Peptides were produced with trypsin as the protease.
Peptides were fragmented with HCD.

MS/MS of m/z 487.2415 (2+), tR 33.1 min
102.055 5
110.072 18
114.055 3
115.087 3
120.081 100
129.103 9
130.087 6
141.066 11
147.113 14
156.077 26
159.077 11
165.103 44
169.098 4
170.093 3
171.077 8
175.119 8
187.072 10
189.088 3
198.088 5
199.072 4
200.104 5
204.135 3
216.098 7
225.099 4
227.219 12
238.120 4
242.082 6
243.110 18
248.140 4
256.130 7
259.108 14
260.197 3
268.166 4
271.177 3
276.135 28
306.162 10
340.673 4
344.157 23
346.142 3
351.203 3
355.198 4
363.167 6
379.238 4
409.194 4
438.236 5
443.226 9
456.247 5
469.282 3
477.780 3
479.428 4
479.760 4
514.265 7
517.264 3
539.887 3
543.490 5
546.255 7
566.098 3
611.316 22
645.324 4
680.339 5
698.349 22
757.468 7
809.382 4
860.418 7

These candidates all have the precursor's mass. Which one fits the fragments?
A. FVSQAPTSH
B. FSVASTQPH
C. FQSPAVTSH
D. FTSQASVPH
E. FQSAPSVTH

FQSPAVTSH (C).

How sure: very high
Matched peaks:
| m/z | ion |
|---|---|
| 110.072 | Imm-H |
| 120.081 | Imm-F |
| 156.077 | y1 |
| 169.098 | PA internal |
| 171.077 | TS-H2O internal |
| 189.088 | TS internal |
| 198.088 | QS-H2O internal |
| 216.098 | QS internal |
| 225.099 | y2-H2O |
| 238.120 | SPA-H2O internal |
| 243.110 | y2 |
| 248.140 | a2 |
| 256.130 | SPA internal |
| 259.108 | b2-NH3 |
| 268.166 | PAV internal |
| 276.135 | b2 |
| 306.162 | y6++ |
| 340.673 | y7-H2O++ |
| 344.157 | y3 |
| 346.142 | b3-NH3 |
| 355.198 | SPAV internal |
| 363.167 | b3 |
| 443.226 | y4 |
| 456.247 | PAVTS internal |
| 514.265 | y5 |
| 611.316 | y6 |
| 680.339 | y7-H2O |
| 698.349 | y7 |
| 809.382 | y8-NH3 |